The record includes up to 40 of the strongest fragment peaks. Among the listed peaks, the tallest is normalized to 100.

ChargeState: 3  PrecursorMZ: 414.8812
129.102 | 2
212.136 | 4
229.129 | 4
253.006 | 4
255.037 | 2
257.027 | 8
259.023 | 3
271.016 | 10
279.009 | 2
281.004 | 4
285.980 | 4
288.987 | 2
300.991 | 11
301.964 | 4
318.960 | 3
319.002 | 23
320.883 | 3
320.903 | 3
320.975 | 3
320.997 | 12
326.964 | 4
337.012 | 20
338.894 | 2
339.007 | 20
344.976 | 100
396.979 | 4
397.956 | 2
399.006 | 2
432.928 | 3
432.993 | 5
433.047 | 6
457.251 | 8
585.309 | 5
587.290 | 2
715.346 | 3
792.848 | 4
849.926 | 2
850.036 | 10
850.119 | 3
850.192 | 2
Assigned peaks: 457.251 y4, 229.129 y4^2+, 585.309 y6 +GA, 587.290 b6, 715.346 b8 +AG
Assignment: SRGASQAGAPQGR [90%]
Molecular formula: C48H83N21O18 | Theoretical neutral mass: 1241.6225 Da | Error: -0.6 ppm | Share of listed intensity explained: 7% | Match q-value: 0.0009 | Protein: Gelsolin (GSN, P06396) | Position in protein: 31-43 | Organism: Homo sapiens

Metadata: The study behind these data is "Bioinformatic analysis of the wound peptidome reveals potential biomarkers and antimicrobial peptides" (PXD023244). Biological source: Homo sapiens. Prep note: protease digestion skipped.